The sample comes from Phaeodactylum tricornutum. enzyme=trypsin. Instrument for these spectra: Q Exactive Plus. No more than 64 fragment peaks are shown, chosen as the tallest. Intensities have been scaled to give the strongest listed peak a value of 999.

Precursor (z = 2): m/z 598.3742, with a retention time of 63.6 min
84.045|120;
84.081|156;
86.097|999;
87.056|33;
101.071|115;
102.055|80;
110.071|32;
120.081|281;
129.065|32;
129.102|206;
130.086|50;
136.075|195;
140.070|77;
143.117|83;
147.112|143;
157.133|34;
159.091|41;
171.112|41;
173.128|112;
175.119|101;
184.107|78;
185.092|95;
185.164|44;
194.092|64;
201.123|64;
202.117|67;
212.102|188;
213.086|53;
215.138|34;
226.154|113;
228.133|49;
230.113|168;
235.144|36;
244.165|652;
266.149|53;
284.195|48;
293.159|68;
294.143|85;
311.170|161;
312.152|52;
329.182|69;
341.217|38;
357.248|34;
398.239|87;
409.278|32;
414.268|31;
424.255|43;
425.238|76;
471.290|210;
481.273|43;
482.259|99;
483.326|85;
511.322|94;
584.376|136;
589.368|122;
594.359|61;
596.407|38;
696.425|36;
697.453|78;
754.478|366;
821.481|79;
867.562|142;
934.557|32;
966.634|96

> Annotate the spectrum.
147.11  y1 +K
244.17  y2 +P
357.25  y3 +L
414.27  y4 +G
471.29  y5 +G
584.38  y6 +I
697.45  y7 +L
754.48  y8 +G
867.56  y9 +L
966.63  y10 +V
230.11  b2 +QT
329.18  b3 +V
129.10  y1-H2O
130.09  y1-NH3
226.15  y2-H2O
212.10  b2-H2O
213.09  b2-NH3
311.17  b3-H2O
312.15  b3-NH3
424.26  b4-H2O
425.24  b4-NH3
481.27  b5-H2O
482.26  b5-NH3
594.36  b6-H2O
821.48  b9-H2O
101.07  a1
202.12  a2
589.37  precursor-H2O²⁺
143.12  LG-CO internal
171.11  LG internal
173.13  TV-CO internal
201.12  TV internal
228.13  IGG internal
284.20  LGL internal
341.22  GLIG internal
84.05  immonium Q-NH3
84.08  immonium K-NH3
86.10  immonium L/I

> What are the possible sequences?
QTVLGLIGGLPK
Certainty: 99%
Close rivals: none close

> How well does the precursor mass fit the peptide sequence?
By calculation the m/z is 598.3741, which means an error of +0.2 ppm.

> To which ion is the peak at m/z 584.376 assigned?
The peak at m/z 584.376 is assigned to y6, which represents the last 6 residues (IGGLPK), charge 1+.

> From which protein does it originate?
Uncharacterized protein (PTTT1_LOCUS260, A0A8J9WZ15), residues 188 to 199.

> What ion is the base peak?
Ion immonium L/I is the peak at m/z 86.097: the immonium ion of leucine or isoleucine.